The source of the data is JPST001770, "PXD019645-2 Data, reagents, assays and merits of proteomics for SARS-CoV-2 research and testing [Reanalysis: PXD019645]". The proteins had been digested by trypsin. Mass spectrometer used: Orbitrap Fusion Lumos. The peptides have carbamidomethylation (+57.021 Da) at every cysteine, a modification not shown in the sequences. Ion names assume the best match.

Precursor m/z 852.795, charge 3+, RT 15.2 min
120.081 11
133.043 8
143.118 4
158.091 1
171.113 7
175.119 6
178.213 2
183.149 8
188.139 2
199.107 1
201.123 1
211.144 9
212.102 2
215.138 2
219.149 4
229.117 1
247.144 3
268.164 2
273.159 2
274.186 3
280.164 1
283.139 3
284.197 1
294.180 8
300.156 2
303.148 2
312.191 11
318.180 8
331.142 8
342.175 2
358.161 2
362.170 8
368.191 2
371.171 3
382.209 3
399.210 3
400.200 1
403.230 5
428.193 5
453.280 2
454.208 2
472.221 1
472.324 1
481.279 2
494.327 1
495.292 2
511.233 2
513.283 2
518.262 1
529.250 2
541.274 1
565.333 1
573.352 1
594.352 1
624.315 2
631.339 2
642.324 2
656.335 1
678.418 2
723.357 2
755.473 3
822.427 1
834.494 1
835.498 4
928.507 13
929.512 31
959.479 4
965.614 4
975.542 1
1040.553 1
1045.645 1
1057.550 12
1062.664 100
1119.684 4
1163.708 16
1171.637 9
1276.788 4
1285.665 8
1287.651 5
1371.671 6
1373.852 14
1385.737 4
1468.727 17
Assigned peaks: {"y1-NH3": 158.091, "y1": 175.119, "a2": 183.149, "b2": 211.144, "b4": 382.209, "a5": 453.280, "b5": 481.279, "y8-NH3++": 529.250, "b6": 594.352, "y5": 723.357, "y6": 822.427, "y7": 959.479, "y11": 1371.671, "y12": 1468.727}
Best candidate: LPNGVLPNAVLPPSLDHVYAQWR
Confidence in the match: 90%
Formula: C119H182N32O31
Calculated mass: 2555.3649 Da
Matched intensity: 14%
Bonds covered: 10 of 22